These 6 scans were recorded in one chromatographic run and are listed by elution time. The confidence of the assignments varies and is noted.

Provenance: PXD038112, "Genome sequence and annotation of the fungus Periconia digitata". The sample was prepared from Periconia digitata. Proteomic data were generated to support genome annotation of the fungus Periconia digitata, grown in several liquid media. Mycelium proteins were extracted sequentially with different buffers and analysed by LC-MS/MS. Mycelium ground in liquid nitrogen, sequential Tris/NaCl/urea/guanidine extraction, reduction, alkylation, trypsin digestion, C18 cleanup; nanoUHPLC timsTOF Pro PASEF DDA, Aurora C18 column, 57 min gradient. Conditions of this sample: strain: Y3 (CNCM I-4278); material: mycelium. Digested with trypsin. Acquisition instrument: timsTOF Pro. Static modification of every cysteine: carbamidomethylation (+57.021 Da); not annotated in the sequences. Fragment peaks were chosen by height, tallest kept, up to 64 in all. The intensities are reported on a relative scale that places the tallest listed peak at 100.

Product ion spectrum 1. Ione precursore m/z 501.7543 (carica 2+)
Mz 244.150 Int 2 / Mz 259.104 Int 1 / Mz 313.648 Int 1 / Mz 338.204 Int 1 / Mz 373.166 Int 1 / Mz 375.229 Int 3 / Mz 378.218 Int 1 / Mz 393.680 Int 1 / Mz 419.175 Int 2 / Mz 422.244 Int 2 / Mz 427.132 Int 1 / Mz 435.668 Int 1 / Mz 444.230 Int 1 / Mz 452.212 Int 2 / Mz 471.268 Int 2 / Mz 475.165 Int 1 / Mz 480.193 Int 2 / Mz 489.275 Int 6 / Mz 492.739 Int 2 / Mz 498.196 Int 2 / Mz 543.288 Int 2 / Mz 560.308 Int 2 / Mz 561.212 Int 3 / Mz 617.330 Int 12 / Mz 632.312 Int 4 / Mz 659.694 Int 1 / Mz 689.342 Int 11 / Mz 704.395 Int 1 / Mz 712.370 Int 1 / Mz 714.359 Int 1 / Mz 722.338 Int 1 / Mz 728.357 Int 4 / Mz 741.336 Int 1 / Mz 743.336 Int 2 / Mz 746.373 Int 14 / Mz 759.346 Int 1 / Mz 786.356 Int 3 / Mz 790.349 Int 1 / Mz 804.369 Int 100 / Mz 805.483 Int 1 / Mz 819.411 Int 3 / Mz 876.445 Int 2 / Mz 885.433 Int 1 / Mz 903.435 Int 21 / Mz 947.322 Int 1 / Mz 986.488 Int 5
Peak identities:
- y8-H2O 2+, 393.680
- y7, 689.342
- b8-H2O, 741.336
- b8, 759.346
- y8-H2O, 786.356
- y8, 804.369
- y9-H2O, 885.433
- y9, 903.435
Peptide: VVDGTSEAPK
Posterior probability: 0.70
Could also be: another sequence or form (0.30)

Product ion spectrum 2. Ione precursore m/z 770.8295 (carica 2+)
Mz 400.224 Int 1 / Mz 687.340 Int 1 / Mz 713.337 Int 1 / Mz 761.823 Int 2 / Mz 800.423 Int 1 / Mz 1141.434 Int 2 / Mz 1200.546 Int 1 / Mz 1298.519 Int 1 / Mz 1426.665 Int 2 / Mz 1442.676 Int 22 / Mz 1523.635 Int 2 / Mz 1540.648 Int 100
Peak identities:
- y4, 400.224
- y7, 687.340
- prec-H2O 2+, 761.823
- y8, 800.423
- b10, 1141.434
- y12-H3PO4, 1200.546
- y12, 1298.519
- prec, 1540.648
Peptide: NKS[+79.9663]TDDLESAPAGR
Posterior probability: 0.55
Could also be: NKST[+79.9663]DDLESAPAGR (0.30); another sequence or form (0.15)
Source protein: ABC transporter domain-containing protein (PDIGIT_LOCUS3732, A0A9W4U8C4) | Position in protein: 835-848

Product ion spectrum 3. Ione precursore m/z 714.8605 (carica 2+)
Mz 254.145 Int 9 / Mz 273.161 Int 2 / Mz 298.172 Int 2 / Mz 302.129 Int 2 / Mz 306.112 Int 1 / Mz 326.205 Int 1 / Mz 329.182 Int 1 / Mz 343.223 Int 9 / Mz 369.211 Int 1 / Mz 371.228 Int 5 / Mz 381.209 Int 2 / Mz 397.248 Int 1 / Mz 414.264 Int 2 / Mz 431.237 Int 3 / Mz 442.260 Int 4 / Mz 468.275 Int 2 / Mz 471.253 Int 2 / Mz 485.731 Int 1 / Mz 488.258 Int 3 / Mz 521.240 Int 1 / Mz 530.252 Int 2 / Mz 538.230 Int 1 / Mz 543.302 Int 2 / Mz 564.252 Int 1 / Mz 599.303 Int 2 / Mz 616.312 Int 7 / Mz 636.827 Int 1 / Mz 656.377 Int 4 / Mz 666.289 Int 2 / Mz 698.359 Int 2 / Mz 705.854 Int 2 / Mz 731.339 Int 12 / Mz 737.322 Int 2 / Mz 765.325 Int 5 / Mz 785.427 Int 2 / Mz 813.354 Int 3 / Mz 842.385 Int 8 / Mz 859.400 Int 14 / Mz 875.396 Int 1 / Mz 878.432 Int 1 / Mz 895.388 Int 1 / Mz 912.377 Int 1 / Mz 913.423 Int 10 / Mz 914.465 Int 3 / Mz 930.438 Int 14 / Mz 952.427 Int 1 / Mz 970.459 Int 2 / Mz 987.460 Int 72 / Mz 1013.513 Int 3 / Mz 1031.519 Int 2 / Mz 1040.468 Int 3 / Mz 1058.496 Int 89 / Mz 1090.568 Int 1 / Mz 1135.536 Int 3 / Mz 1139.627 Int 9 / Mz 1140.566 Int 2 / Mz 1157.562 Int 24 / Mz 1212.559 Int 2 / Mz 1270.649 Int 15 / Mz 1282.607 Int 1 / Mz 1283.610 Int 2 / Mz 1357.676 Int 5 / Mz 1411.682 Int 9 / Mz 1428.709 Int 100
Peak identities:
- b3-H2O, 254.145
- b4, 371.228
- y3, 431.237
- b5, 442.260
- y4, 488.258
- y10-NH3 2+, 521.240
- y5, 616.312
- prec-H2O 2+, 705.854
- y6, 731.339
- y7-NH3, 842.385
- y7, 859.400
- y8, 930.438
- y9, 987.460
- y10, 1058.496
- b12, 1135.536
- y11, 1157.562
- y12, 1270.649
- b13, 1282.607
- y13, 1357.676
- prec, 1428.709
Peptide: ASLVAGAQDQGHFK
Posterior probability: 0.99
Could also be: nothing close
Formula: C62H97N19O20 | Monoisotopic mass: 1427.7157 Da | Matched intensity: 77% | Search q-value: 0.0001 | Source protein: Plasma membrane ATPase (PDIGIT_LOCUS4221, A0A9W4U9B9) | Position in protein: 323-336 | Peptide ends: one end was not made by the enzyme | Residues the ladder does not order: none

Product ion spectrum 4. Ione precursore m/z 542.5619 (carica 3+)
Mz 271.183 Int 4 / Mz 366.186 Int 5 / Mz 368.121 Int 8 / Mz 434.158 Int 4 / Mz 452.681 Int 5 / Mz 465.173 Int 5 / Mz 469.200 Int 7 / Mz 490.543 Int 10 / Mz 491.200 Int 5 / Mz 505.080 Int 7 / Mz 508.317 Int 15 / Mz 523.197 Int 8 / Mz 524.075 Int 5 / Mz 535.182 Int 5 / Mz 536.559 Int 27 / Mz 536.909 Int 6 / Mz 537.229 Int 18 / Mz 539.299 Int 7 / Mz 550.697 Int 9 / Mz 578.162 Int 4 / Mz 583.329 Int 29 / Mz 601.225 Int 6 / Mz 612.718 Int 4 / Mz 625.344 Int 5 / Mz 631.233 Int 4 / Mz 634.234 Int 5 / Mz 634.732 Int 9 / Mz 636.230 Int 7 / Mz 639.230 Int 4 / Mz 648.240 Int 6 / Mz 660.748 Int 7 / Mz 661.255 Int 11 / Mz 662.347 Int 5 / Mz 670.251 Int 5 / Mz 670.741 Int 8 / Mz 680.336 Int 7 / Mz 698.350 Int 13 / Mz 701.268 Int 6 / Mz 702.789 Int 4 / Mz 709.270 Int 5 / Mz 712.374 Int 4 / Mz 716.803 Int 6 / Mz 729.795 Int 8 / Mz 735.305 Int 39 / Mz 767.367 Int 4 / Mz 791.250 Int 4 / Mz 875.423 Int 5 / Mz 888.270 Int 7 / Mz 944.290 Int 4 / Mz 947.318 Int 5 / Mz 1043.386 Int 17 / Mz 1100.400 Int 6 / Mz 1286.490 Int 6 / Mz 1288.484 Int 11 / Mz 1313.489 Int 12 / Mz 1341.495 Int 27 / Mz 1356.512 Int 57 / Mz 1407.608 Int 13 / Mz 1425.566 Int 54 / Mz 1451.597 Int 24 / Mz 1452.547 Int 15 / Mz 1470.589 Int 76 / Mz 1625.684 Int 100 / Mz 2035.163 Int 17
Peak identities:
- prec-H2O 3+, 536.559
- y5, 583.329
- y10-H2O 2+, 634.234
- y10-NH3 2+, 634.732
- y11-NH3 2+, 670.251
- y6-H2O, 680.336
- y6, 698.350
- y12 2+, 735.305
- b10, 1100.400
- y11, 1356.512
- b13, 1451.597
- y12-NH3, 1452.547
- prec, 1625.684
Peptide: GVIAYNQEDGTIHR with an iron(III) ion in place of three protons (+52.911 Da) (unlocalised)
Posterior probability: 0.40
Could also be: another sequence or form (0.60)

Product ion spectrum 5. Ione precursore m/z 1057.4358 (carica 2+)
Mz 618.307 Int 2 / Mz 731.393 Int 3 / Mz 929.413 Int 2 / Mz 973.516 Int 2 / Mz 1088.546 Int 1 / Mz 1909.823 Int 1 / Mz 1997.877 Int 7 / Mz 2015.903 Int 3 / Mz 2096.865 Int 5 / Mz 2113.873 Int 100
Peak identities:
- y5, 618.307
- y6, 731.393
- y17-H3PO4 2+, 929.413
- y8, 973.516
- y9, 1088.546
- prec, 2113.873
Peptide: ASS[+79.9663]VNGDDAEDLELNEEVK
Posterior probability: 0.55
Could also be: AS[+79.9663]SVNGDDAEDLELNEEVK (0.25); another sequence or form (0.20)

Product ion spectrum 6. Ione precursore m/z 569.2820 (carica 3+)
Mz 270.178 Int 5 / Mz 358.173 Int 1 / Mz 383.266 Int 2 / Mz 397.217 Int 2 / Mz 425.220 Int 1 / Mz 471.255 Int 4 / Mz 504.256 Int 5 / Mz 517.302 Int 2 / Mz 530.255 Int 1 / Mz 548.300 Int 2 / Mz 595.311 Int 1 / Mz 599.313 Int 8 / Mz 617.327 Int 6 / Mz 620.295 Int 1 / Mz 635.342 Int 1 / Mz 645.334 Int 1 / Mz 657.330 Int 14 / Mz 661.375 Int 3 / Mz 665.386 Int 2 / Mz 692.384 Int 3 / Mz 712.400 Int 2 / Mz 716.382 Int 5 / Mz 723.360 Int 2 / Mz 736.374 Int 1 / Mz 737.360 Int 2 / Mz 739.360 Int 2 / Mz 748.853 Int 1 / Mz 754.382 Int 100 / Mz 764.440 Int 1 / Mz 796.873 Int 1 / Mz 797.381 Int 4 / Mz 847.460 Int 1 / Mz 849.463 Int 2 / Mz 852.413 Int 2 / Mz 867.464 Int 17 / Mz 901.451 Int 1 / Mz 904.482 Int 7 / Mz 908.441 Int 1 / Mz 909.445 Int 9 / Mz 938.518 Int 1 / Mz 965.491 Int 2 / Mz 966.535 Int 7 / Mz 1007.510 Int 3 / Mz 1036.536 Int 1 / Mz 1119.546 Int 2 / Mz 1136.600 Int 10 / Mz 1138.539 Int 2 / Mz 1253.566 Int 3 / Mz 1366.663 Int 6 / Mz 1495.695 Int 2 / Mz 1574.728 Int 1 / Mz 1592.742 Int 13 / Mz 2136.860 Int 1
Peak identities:
- y9 2+, 504.256
- y5, 645.334
- y6, 716.382
- y14 2+, 796.873
- y9, 1007.510
- y10, 1138.539
- y11, 1253.566
- y12, 1366.663
- y13, 1495.695
- y14-H2O, 1574.728
- y14, 1592.742
Peptide: IPEIDMPGHANLGWR
Posterior probability: 0.99
Could also be: nothing close
Formula: C76H116N22O21S | Monoisotopic mass: 1704.8406 Da | Matched intensity: 15% | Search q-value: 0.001 | Source protein: Beta-hexosaminidase (PDIGIT_LOCUS11909, A0A9W4UMM9) | Position in protein: 274-288 | Peptide ends: one end was not made by the enzyme | Residues the ladder does not order: P7-H9, N11-R15